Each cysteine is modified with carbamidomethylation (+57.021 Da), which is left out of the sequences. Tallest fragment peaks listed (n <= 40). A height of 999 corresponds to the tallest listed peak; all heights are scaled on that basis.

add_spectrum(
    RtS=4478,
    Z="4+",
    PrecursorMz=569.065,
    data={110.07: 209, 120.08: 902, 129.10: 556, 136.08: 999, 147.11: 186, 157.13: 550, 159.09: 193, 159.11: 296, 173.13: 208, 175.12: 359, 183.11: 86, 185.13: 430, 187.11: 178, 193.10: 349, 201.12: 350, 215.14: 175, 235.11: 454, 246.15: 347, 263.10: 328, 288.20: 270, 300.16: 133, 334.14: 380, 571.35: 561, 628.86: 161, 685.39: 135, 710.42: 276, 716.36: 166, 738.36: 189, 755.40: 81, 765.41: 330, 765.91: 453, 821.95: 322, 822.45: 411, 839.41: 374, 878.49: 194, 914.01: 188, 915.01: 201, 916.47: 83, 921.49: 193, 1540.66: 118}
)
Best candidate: LADFALLCLDGKRKPVTEAR (confidence 99%)
Formula: C100H169N29O29S; Calculated monoisotopic mass: 2272.2362 Da; Intensity explained: 47%; From protein: Lactotransferrin (LTF, P02788); Order taken from the database: L1-A2, G11-E18
Peak annotations:
| m/z | ion |
|---|---|
| 120.08 | imm. F |
| 157.13 | a2 |
| 175.12 | y1 |
| 185.13 | b2 |
| 246.15 | y2 |
| 300.16 | b3 |
| 334.14 | int ADF |
| 571.35 | y10++ |
| 628.86 | y11++ |
| 685.39 | y12++ |
| 765.41 | y13++ |
| 765.91 | y13++ M+1 |
| 821.95 | y14++ |
| 822.45 | y14++ M+1 |
| 878.49 | y15++ |
| 914.01 | y16++ |

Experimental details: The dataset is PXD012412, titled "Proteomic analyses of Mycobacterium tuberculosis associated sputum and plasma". Species in the dataset: Mycobacterium tuberculosis and Homo sapiens. The peptides result from digestion with trypsin. Instrument and fragmentation method: Q Exactive, HCD.